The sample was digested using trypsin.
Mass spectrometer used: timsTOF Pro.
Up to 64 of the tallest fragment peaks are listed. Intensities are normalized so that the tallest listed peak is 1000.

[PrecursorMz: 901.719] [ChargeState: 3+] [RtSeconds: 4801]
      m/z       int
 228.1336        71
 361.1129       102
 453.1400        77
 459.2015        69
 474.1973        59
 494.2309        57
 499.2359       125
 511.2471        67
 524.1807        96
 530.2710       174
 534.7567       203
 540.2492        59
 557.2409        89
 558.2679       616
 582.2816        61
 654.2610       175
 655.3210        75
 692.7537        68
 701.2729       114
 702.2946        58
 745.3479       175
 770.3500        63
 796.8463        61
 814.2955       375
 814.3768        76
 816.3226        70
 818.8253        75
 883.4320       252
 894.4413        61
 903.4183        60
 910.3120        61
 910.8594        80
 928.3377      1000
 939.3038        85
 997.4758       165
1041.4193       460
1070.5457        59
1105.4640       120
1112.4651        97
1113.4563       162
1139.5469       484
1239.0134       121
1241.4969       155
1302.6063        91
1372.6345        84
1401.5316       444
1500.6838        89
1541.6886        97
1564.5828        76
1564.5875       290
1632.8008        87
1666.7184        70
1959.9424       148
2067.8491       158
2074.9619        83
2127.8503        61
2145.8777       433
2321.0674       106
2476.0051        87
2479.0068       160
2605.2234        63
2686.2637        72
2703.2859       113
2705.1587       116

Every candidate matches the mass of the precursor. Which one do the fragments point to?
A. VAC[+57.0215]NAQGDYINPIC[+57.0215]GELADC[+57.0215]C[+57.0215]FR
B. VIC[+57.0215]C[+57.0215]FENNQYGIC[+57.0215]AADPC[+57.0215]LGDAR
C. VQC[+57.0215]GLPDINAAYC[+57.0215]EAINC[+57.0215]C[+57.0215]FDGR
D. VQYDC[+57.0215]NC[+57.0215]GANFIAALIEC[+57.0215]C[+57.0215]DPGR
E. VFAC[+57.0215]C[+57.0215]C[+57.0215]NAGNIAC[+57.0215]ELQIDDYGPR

C, VQC[+57.0215]GLPDINAAYC[+57.0215]EAINC[+57.0215]C[+57.0215]FDGR.

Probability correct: 99%
Labelled peaks: {"928.3377": "y7", "558.2679": "b5", "1139.5469": "b11", "1041.4193": "y8", "1401.5316": "y11", "2145.8777": "y18", "814.2955": "y6", "1564.5875": "y12", "883.4320": "b8", "654.2610": "y5", "530.2710": "a5", "997.4758": "b9", "1241.4969": "y10", "701.2729": "y11^2", "1112.4651": "y9", "524.1807": "internal-AYC[+57.0215]E", "1302.6063": "b12", "2476.0051": "y21", "910.8594": "y15^2", "453.1400": "internal-YC[+57.0215]E", "655.3210": "b6", "228.1336": "b2", "459.2015": "internal-QC[+57.0215]GL", "692.7537": "y11-17^2", "511.2471": "internal-PDINA", "770.3500": "b7", "2127.8503": "y18-18", "474.1973": "internal-C[+57.0215]EAI", "494.2309": "y4"}